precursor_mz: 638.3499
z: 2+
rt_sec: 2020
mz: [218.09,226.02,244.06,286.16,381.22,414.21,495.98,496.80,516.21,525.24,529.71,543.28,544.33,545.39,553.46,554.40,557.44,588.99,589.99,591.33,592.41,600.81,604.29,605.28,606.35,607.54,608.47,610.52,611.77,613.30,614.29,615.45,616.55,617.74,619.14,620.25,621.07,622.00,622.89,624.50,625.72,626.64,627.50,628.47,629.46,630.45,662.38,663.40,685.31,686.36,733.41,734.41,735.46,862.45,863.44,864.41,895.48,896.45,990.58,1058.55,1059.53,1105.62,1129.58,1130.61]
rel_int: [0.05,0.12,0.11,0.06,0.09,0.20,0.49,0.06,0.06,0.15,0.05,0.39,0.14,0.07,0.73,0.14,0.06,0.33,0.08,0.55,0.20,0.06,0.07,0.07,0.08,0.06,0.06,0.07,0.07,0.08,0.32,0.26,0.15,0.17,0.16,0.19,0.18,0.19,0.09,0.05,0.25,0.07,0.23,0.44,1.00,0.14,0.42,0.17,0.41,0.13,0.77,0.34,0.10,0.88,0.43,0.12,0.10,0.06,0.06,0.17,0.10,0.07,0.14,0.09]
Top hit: VADKEAAPLYAK 99%
Modified residues: none | Mass error: -1.4 ppm | Share of listed intensity explained: 69% | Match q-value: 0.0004 | Measured neutral mass: 1274.685 Da
Peaks accounted for: 218.09: y2; 381.22: y3; 591.33: y5; 662.38: y6; 733.41: y7; 862.45: y8; 990.58: y9; 495.98: y9++; 1105.62: y10; 553.46: y10++; 588.99: y11++; 286.16: b3; 414.21: b4; 543.28: b5; 614.29: b6; 685.31: b7; 895.48: b9; 1058.55: b10; 1129.58: b11; 525.24: b5-H2O; 629.46: precursor-H2O++; 544.33: b5 isotope; 592.41: y5 isotope; 663.40: y6 isotope; 686.36: b7 isotope; 734.41: y7 isotope; 863.44: y8 isotope; 896.45: b9 isotope; 1059.53: b10 isotope; 1130.61: b11 isotope

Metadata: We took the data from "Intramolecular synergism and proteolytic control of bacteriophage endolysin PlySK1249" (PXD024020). The study's record names Streptococcus agalactiae FSL S3-026 and Streptococcus dysgalactiae subsp. equisimilis SK1249. Peptidoglycan digests were filtered (5 kDa) and C18-desalted; gel bands and FASP-digested fractions were trypsin-digested. Nano-LC C18 reversed phase, data-dependent HCD on Q Exactive Plus or Orbitrap Fusion. The sample was digested using trypsin. MS2 resolution: low (0.5 m/z tolerance).